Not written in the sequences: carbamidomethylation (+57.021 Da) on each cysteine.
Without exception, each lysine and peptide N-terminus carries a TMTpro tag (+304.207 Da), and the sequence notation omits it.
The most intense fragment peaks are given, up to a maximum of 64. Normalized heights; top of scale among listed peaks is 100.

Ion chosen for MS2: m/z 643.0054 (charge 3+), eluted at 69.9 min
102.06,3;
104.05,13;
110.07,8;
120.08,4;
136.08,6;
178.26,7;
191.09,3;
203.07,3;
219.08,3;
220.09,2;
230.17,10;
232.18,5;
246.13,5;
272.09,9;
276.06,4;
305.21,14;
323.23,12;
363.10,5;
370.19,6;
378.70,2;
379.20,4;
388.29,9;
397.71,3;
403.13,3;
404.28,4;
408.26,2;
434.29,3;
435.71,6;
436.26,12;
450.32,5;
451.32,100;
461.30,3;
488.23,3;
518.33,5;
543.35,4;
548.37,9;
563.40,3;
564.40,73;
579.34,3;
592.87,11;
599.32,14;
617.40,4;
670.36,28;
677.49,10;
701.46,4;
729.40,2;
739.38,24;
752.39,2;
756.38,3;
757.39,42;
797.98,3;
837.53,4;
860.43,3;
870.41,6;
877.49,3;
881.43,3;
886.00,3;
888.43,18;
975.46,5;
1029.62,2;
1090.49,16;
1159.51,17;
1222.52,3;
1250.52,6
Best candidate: MYASMSDCLIK, probability 99%
PTMs: only the fixed ones
Chemical formula: C71[13C]14H141N15[15N]4O24S3
Calculated mass: 1925.9910 Da
Precursor mass error: +1.7 ppm
Matched intensity: 69%
Bond coverage: 10 of 10
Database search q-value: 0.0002
Protein's organism: Mus musculus
Order not fixed by the main ion series: none
Matched peaks:
451.32 → y1+
564.40 → y2+
677.49 → y3+
837.53 → y4+
436.26 → b1+
599.32 → b2+
670.36 → b3+
757.39 → b4+
888.43 → b5+
975.46 → b6+
1090.49 → b7+
1250.52 → b8+
434.29 → y1-NH3+
739.38 → b4-H2O+
870.41 → b5-H2O+
408.26 → a1+
729.40 → a4+
860.43 → a5+
1222.52 → a8+
191.09 → int(SM-CO)
203.07 → int(SD)
219.08 → int(SM)
276.06 → int(DC)
363.10 → int(SDC)
104.05 → imm M
136.08 → imm Y
305.21 → cleaved tag

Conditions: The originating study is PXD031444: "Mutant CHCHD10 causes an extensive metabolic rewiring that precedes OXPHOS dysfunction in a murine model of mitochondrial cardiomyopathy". The sample material stems from Mus musculus. Sample conditions: material: heart. enzyme=trypsin. Spectra from Orbitrap Fusion Lumos, fragmentation method HCD.